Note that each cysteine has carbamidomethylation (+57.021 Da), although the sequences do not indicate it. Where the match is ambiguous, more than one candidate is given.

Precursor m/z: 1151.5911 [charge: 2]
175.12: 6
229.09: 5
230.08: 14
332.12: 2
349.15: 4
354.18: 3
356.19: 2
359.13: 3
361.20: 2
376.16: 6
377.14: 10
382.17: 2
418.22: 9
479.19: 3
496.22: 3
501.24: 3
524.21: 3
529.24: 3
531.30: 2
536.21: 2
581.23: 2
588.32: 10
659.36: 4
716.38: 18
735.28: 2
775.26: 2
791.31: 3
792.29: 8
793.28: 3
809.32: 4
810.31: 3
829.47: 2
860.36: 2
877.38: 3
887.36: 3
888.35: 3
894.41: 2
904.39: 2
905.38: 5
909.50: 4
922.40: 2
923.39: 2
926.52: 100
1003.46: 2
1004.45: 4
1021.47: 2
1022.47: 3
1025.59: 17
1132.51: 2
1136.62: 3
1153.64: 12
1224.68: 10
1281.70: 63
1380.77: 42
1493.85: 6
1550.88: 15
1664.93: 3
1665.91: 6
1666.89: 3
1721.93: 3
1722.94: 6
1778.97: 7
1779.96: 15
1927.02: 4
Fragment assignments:
y1 +R 175.12
y2 +W 361.20
y3 +G 418.22
y4 +L 531.30
y5 +G 588.32
y6 +A 659.36
y7 +G 716.38
y8 +I 829.47
y9 +P 926.52
y10 +V 1025.59
y11 +Q 1153.64
y12 +A 1224.68
y13 +G 1281.70
y14 +V 1380.77
y15 +I 1493.85
y16 +G 1550.88
y17 +N 1664.93
y18 +G 1721.93
y19 +G 1778.97
b2 +NN[+0.9840] 230.08
b3 +F 377.14
b4 +F 524.21
b5 +G 581.23
b8 +GNG 809.32
b9 +I 922.40
b10 +V 1021.47
y9-NH3 909.50
y11-NH3 1136.62
b3-H2O 359.13
b8-H2O 791.31
b8-NH3 792.29
b9-H2O 904.39
b9-NH3 905.38
b10-H2O 1003.46
b10-NH3 1004.45
b12-NH3 1132.51
a3 349.15
a4 496.22
a9 894.41
internal GGN 229.09
internal VGAQ 356.19
internal FGGN 376.16
b10 M+1 1022.47
y18 M+1 1722.94
y19 M+1 1779.96
Ranking: {"NN[+0.9840]FFGGNGIVGAQVPIGAGLGWR": 0.75, "N[+0.9840]NFFGGNGIVGAQVPIGAGLGWR": 0.15}
Localization is not certain.
Measured neutral mass: 2301.168 Da

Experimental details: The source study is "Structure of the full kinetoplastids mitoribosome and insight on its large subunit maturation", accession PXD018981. The study covers Leishmania tarentolae and Trypanosoma cruzi cruzi. Proteolysis: trypsin. Recorded on Q Exactive.